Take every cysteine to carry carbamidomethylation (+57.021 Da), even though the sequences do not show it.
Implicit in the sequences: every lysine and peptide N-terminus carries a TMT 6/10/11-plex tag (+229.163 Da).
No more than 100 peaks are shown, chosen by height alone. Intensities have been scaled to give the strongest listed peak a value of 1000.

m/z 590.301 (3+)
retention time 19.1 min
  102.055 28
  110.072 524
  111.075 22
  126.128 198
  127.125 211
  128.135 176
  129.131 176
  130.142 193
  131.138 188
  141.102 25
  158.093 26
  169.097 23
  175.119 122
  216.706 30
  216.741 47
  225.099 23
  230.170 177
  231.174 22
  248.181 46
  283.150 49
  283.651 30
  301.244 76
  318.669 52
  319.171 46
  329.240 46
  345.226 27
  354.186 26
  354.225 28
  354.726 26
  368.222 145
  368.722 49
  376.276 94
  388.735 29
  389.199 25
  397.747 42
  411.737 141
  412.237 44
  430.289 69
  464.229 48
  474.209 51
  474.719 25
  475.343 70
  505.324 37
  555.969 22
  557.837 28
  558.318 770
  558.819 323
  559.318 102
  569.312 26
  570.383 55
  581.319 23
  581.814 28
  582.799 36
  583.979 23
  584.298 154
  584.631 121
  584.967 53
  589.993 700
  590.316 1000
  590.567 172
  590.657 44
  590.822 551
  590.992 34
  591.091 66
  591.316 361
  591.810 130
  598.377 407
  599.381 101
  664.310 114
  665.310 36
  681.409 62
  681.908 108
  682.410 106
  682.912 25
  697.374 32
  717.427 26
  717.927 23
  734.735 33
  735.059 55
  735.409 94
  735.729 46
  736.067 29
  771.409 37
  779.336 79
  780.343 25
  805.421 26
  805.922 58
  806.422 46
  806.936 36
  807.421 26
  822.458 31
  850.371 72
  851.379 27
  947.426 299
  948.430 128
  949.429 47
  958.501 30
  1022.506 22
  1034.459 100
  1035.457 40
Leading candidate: VTPAHSPADAEMGTR
Probability correct: 0.99
Monoisotopic mass: 1767.8777 Da; Bonds covered: 10 of 14; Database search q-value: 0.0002; Source protein: Valine--tRNA ligase, mitochondrial (Vars2, Q6MG21); Order taken from the database: P3-A4, A10-E11, M12-T14
Matched peaks: imm E at 102.055, imm H at 110.072, imm H 13C at 111.075, reporter at 126.128, reporter at 127.125, reporter at 128.135, reporter at 129.131, reporter at 130.142, reporter at 131.138, internal PA-CO at 141.102, y1-NH3 at 158.093, internal PA at 169.097, y1 at 175.119, internal HS at 225.099, whole tag at 230.170, whole tag 13C at 231.174, a1 at 301.244, b1 at 329.240, b5++ at 368.222, b5++ 13C at 368.722, b6++ at 411.737, b6++ 13C at 412.237, b2 at 430.289, y4 at 464.229, a4 at 570.383, precursor-H2O+++ at 584.298, precursor-H2O+++ 13C at 584.631, precursor-H2O+++ 13C2 at 584.967, b4 at 598.377, b4 13C at 599.381, y6 at 664.310, y6 13C at 665.310, b5-H2O at 717.427, y7 at 779.336, y7 13C at 780.343, y8 at 850.371, y8 13C at 851.379, y9 at 947.426, y9 13C at 948.430, y9 13C2 at 949.429, y10 at 1034.459, y10 13C at 1035.457

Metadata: The sample derives from Rattus norvegicus. The sample: material: adenohypophysis; multiplexed conditions: negative control and GnRH (gonadorelin) treated. For digestion, trypsin was used. Measured on Q Exactive HF (HCD).